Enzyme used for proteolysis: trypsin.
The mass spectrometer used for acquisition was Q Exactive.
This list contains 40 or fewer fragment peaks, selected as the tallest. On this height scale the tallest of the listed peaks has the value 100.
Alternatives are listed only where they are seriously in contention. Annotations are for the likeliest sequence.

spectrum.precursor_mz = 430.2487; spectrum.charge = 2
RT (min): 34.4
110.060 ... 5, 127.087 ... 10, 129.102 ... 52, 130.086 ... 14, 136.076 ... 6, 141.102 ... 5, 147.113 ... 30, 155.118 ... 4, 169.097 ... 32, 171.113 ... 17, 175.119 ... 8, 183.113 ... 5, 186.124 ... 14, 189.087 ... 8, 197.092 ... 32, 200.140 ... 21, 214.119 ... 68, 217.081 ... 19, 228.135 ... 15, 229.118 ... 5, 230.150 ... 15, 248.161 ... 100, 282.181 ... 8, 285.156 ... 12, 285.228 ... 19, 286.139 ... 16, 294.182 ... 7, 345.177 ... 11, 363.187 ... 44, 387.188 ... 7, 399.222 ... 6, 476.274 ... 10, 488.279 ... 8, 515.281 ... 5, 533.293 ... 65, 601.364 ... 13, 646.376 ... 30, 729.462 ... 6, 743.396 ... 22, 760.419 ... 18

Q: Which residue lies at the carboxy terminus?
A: K (lysine).

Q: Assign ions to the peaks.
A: y_1-H2O+ at 129.102, y_1-NH3+ at 130.086, y_1+ at 147.113, internal IG at 171.113, a_2+ at 186.124, internal DT-CO at 189.087, b_2-NH3+ at 197.092, internal NI-CO at 200.140, b_2+ at 214.119, internal DT at 217.081, internal NI at 228.135, internal ID at 229.118, y_2-H2O+ at 230.150, y_2+ at 248.161, internal NIG at 285.156, internal GID at 286.139, y_3-H2O+ at 345.177, y_3+ at 363.187, internal GIDT at 387.188, internal IGID at 399.222, y_4+ at 476.274, y_5-H2O+ at 515.281, y_5+ at 533.293, y_6+ at 646.376, y_7-NH3+ at 743.396, y_7+ at 760.419

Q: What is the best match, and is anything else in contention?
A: VNIGIDTK
Conf.: 0.99

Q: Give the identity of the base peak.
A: m/z 248.161 is identified as y_2+, representing the last 2 residues (TK), charge 1+.

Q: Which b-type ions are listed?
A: b2.

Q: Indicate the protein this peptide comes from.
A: OmpA family protein (FUT82_09680, A0AAE6ITW8, Treponema phagedenis), residues 577 to 584 (shared; other genes: 1).

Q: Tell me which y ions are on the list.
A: y1, y2, y3, y4, y5, y6 and y7.